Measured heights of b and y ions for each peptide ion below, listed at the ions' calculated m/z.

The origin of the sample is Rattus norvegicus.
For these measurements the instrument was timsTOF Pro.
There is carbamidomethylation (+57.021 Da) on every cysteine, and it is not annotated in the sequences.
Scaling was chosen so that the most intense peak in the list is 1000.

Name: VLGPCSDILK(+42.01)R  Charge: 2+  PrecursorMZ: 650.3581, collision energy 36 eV
[213.1598,791] [b2]
[270.1812,614] [b3]
[345.2245,556] [y2]
[367.2340,229] [b4]
[458.3085,797] [y3]
[527.2646,438] [b5]
[571.3926,556] [y4]
[686.4196,431] [y5]
[773.4516,987] [y6]
[933.4822,1000] [y7]
[1030.5350,392] [y8]
[1087.5564,588] [y9]
[1200.6405,497] [y10]

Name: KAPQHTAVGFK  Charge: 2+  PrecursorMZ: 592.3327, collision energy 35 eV
[200.1394,534] [b2]
[294.1812,670] [y2]
[351.2027,564] [y3]
[425.2507,390] [b4]
[450.2711,545] [y4]
[521.3082,420] [y5]
[562.3096,273] [b5]
[622.3559,530] [y6]
[663.3573,277] [b6]
[734.3944,144] [b7]
[759.4148,682] [y7]
[833.4628,568] [b8]
[887.4734,530] [y8]
[890.4843,227] [b9]
[984.5261,1000] [y9]
[1037.5527,519] [b10]
[1055.5632,466] [y10]

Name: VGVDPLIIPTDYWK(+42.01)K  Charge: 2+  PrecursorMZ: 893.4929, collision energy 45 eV
[256.1656,185] [b3]
[317.2183,272] [y2]
[371.1925,258] [b4]
[468.2453,244] [b5]
[503.2976,220] [y3]
[581.3293,780] [b6]
[666.3610,225] [y4]
[694.4134,924] [b7]
[781.3879,223] [y5]
[807.4975,436] [b8]
[882.4356,116] [y6]
[904.5502,83] [b9]
[979.4883,1000] [y7]
[1092.5724,718] [y8]
[1120.6249,107] [b11]
[1205.6565,173] [y9]
[1318.7406,95] [y10]
[1415.7933,206] [y11]
[1530.8203,76] [y12]

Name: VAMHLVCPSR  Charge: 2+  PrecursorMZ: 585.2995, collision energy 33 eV
[359.2037,398] [y3]
[439.2122,310] [b4]
[519.2344,1000] [y4]
[552.2963,316] [b5]
[618.3028,485] [y5]
[731.3868,199] [y6]
[868.4458,117] [y7]
[995.4801,579] [b9]
[999.4863,193] [y8]
[1070.5234,281] [y9]

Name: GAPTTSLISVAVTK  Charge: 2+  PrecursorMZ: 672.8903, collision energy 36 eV
[248.1605,461] [y2]
[327.1663,315] [b4]
[347.2289,294] [y3]
[418.2660,413] [y4]
[428.2140,566] [b5]
[515.2460,392] [b6]
[628.3301,518] [b7]
[717.4505,846] [y7]
[830.5346,1000] [y8]
[917.5666,727] [y9]
[998.5517,70] [b11]
[1018.6143,406] [y10]
[1097.6201,259] [b12]
[1119.6620,371] [y11]
[1216.7147,552] [y12]

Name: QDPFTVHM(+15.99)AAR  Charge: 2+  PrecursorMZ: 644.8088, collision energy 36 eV
[589.2617,406] [b5]
[601.2875,1000] [y5]
[688.3301,917] [b6]
[700.3559,208] [y6]
[801.4036,458] [y7]
[825.3890,635] [b7]
[948.4720,312] [y8]
[1045.5248,812] [y9]

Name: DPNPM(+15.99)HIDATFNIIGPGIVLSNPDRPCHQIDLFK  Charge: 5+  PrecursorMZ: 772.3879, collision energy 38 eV
[294.1812,645] [y2]
[327.1299,572] [b3]
[407.2653,486] [y3]
[504.2162,645] [b9++]
[522.2922,370] [y4]
[554.7401,594] [b10++]
[628.2742,957] [b11++]
[635.3763,94] [y5]
[657.3428,384] [y10++]
[685.2957,1000] [b12++]
[741.8377,449] [b13++]
[763.3826,181] [y12++]
[763.4349,406] [y6]
[820.4041,500] [y13++]
[821.3610,522] [b7]
[826.8905,841] [b15++]
[863.9201,413] [y14++]
[920.4622,442] [y15++]
[936.3880,159] [b8]
[960.4697,551] [b18++]
[969.9963,659] [y16++]
[1007.4251,427] [b9]
[1026.5385,594] [y17++]
[1055.0491,442] [y18++]
[1103.5756,420] [y19++]
[1108.4728,290] [b10]
[1132.0862,572] [y20++]
[1157.5771,254] [y9]
[1188.6283,391] [y21++]
[1255.5413,246] [b11]
[1369.5841,152] [b12]
[1482.6682,355] [b13]